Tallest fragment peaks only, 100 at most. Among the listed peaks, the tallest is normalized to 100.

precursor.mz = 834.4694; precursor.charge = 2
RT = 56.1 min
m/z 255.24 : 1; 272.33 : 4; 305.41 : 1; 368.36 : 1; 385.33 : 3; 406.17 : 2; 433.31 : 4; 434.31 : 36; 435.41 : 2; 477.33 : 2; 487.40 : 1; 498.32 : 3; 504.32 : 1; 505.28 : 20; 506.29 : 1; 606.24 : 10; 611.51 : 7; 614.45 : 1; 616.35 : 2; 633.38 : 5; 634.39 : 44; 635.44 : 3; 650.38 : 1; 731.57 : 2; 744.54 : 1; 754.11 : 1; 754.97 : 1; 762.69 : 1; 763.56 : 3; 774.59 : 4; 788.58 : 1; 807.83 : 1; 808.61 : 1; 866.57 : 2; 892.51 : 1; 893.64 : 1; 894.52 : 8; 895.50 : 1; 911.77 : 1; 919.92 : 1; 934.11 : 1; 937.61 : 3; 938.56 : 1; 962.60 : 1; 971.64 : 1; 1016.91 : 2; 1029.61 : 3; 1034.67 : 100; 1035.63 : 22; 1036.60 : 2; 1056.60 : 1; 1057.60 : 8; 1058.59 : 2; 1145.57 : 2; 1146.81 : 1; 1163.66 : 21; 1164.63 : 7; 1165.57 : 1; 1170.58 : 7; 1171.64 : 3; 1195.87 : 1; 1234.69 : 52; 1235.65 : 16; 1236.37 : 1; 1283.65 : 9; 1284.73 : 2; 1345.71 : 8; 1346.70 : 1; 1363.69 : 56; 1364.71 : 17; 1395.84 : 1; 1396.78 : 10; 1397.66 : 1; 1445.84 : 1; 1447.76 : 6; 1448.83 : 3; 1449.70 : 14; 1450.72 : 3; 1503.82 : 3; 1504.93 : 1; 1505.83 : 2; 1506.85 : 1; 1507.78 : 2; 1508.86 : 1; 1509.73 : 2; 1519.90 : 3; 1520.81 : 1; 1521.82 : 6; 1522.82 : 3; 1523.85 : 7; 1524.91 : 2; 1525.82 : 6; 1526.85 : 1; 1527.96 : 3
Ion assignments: 272.33 y2, 385.33 y3, 406.17 a1, 434.31 b1, 435.41 b1 13C, 477.33 a2, 498.32 y4, 505.28 b2, 506.29 b2 13C, 606.24 a3, 611.51 y5, 634.39 b3, 635.44 b3 13C, 731.57 b4, 774.59 y6, 894.52 b5, 895.50 b5 13C, 937.61 y7, 938.56 y7 13C, 1029.61 a6, 1034.67 y8, 1035.63 y8 13C, 1057.60 b6, 1058.59 b6 13C, 1163.66 y9, 1164.63 y9 13C, 1170.58 b7, 1171.64 b7 13C, 1234.69 y10, 1235.65 y10 13C, 1283.65 b8, 1284.73 b8 13C, 1396.78 b9, 1397.66 b9 13C
Putative peptide: [iTRAQ8plex]-EAEPYYLLLPR (high, 99%)
Molecular formula: C72[13C]7H122N17[15N]O21; Error: +0.3 ppm; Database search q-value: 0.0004; Source protein: Autophagy protein 5 (Atg5, Q3MQ06); Location: 31-41; Measured neutral mass: 1666.924 Da; Order not shown by the fragments: P10-R11

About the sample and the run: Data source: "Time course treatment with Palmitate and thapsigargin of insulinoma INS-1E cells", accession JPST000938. Species of origin: Rattus rattus. Experimental condition: material: INS-1E insulinoma cells; strain: INS-1E. Peptides were produced with trypsin as the protease. Which instrument and fragmentation? LTQ Orbitrap Velos and CID. Expect fragment mass errors of up to 0.5 m/z.